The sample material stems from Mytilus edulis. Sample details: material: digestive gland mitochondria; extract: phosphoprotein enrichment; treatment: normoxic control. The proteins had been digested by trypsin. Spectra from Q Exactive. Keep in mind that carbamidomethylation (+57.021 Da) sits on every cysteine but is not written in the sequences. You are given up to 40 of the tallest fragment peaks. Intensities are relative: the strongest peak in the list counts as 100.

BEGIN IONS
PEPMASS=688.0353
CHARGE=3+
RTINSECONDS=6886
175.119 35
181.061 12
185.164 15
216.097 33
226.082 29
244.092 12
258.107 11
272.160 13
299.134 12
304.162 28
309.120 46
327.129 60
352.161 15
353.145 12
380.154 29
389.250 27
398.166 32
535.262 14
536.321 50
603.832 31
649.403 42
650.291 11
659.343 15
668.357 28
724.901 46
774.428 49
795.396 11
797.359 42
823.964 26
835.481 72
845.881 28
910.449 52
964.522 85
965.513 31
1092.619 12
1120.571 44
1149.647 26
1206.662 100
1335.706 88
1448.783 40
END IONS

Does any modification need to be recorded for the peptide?
The answer is no.

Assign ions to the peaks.
175.119 -> y1+ +R, 389.250 -> y3+ +LT, 536.321 -> y4+ +F, 649.403 -> y5+ +L, 835.481 -> y6+ +W, 964.522 -> y7+ +E, 1092.619 -> y8+ +K, 1149.647 -> y9+ +G, 1206.662 -> y10+ +G, 603.832 -> y10++, 1335.706 -> y11+ +E, 668.357 -> y11++, 1448.783 -> y12+ +I, 724.901 -> y12++, 774.428 -> y13++ +V, 823.964 -> y14++ +V, 244.092 -> b2+ +EN, 659.343 -> y11-H2O++, 226.082 -> b2-H2O+, 327.129 -> b3-H2O+, 398.166 -> b4-H2O+, 216.097 -> a2+, 272.160 -> int(TAV)

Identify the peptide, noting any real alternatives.
ENTAVVIEGGKEWLFLTR
Certainty: confident

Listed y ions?
y1, y3, y4, y5, y6, y7, y8, y9, y10, y11, y12, y13 and y14.

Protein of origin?
Uncharacterized protein (MEDL_66668, A0A8S3VEZ7), residues 63 to 80.

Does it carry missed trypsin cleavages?
1 missed, following K11.